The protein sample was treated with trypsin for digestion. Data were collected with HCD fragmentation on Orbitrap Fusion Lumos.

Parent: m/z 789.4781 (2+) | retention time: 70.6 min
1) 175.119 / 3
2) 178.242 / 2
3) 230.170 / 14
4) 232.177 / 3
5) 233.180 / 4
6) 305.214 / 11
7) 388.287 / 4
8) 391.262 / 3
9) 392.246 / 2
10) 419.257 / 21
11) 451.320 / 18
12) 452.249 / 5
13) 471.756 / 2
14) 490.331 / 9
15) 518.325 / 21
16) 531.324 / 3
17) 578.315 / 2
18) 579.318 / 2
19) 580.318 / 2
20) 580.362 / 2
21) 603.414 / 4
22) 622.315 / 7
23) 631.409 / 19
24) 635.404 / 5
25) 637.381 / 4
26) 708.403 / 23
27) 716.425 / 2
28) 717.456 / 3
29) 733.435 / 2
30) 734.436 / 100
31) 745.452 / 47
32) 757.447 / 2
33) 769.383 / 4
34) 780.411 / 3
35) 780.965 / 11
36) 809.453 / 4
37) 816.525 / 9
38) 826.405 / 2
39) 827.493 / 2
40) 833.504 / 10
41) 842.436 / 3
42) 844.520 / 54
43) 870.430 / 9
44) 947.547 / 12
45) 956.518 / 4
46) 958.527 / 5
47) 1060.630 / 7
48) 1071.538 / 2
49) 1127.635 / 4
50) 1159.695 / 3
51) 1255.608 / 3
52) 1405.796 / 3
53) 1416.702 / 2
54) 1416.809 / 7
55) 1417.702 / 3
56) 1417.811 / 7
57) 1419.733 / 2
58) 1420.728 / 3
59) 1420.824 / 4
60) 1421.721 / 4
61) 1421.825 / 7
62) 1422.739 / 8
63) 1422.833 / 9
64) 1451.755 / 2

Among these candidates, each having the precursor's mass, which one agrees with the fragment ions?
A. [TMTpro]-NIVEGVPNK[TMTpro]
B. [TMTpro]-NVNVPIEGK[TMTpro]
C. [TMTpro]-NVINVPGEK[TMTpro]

[TMTpro]-NVINVPGEK[TMTpro], option C. Ion matches (b and y): 7 for A, 8 for B and 14 for C.

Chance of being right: 99%
Fragment annotation: 305.214 whole tag; 391.262 a(1); 419.257 b(1); 451.320 y(1); 490.331 a(2); 518.325 b(2); 580.362 y(2); 603.414 a(3); 631.409 b(3); 637.381 y(3); 716.425 y(4)-H2O; 717.456 a(4); 734.436 y(4); 745.452 b(4); 780.965 p-NH3++; 816.525 a(5); 827.493 b(5)-NH3; 833.504 y(5); 844.520 b(5); 947.547 y(6); 1060.630 y(7); 1127.635 b(8); 1159.695 y(8)